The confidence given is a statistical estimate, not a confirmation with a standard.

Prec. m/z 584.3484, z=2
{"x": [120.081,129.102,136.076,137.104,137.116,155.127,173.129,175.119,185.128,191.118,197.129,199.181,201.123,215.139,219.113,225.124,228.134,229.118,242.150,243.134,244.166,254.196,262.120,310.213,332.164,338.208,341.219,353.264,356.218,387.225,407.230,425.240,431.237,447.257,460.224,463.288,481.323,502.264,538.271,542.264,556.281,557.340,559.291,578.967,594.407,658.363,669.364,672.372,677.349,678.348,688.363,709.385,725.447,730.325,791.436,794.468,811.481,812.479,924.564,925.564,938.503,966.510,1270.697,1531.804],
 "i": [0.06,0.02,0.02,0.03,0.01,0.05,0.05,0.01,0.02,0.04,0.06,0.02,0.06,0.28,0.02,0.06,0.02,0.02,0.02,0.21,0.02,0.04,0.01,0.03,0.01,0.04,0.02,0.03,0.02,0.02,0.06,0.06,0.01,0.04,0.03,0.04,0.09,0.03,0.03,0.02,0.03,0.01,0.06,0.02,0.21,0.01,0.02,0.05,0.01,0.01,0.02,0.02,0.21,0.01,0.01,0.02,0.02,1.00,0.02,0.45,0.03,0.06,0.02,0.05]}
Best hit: ELISMIQVVK[+8.0142]
Confidence: confident, 99%
Mods: a heavy SILAC label on K10
Molecular formula: C46[13C]6H94N10[15N]2O15S
Monoisotopic mass: 1166.6824 Da
Explained intensity: 75%
Backbone bonds with an ion: 8 of 9
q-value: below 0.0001
Protein match: Receptor-type tyrosine-protein phosphatase C (PTPRC, P08575)
Position in protein: 1136-1145
Organism: Homo sapiens
Neutral mass: 1166.682 Da
Order not fixed by the main ion series: E1-L2
Peak labels:
137.116,y1-H2O+
155.127,y1+
173.129,int(IS-CO)
201.123,int(IS)
215.139,a2+
225.124,b2-H2O+
228.134,int(QV)
242.150,int(IQ)
243.134,b2+
254.196,y2+
332.164,int(ISM)
338.208,b3-H2O+
341.219,int(IQV)
353.264,y3+
356.218,b3+
425.240,b4-H2O+
460.224,int(SMIQ)
463.288,y8++
481.323,y4+
556.281,b5-H2O+
594.407,y5+
669.364,b6-H2O+
725.447,y6+
794.468,y7-H2O+
812.479,y7+
925.564,y8+

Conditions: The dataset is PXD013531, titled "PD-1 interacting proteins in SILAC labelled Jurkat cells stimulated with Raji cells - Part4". Sample: Homo sapiens. Conditions of this sample: strain: Jurkat T cells with heavy-labelled Raji B cells; material: PD-1-OST affinity-purified complexes from cell lysate; extract: Strep-Tactin affinity purification. enzyme=trypsin. MS instrument: Orbitrap Fusion Lumos. Fragments with a clear isotope pattern were recalculated as singly charged ions.